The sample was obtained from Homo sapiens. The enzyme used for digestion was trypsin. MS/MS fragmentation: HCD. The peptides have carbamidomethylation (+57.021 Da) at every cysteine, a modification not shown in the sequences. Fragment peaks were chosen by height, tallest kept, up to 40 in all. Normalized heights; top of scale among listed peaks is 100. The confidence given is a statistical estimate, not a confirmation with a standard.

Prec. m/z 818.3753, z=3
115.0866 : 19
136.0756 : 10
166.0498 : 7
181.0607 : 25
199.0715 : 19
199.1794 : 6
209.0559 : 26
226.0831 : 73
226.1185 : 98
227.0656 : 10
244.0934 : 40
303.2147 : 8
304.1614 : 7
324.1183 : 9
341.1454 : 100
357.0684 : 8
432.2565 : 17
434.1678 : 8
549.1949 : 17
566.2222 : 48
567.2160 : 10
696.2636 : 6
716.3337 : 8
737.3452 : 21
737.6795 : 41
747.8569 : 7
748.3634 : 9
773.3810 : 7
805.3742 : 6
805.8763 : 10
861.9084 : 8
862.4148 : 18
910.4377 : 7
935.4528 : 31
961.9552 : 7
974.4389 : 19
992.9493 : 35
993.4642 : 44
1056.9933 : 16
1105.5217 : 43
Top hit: ENPQDFIDMYLLHM(ox)EEERK - 98%
Mods: oxidation on M14
Protein match: Cytochrome P450 2U1 (CYP2U1, Q7Z449)
Organism: Homo sapiens
Precursor neutral mass: 2452.104 Da
Fragment ions: 136.08 is Imm-Y, 226.08 is b2-H2O, 226.12 is PQ internal, 227.07 is b2-NH3, 244.09 is b2, 303.21 is y2, 324.12 is b3-NH3, 341.15 is b3, 432.26 is y3, 566.22 is b5-H2O, 737.35 is y17+++, 737.68 is y17+++ isotope, 747.86 is y11++, 748.36 is y11++ isotope, 773.38 is y6-CH4SO, 805.37 is y12++, 805.88 is y12++ isotope, 861.91 is y13++, 910.44 is y7-CH4SO, 935.45 is y14++, 974.44 is y7, 992.95 is y15++, 1056.99 is y16++, 1105.52 is y17++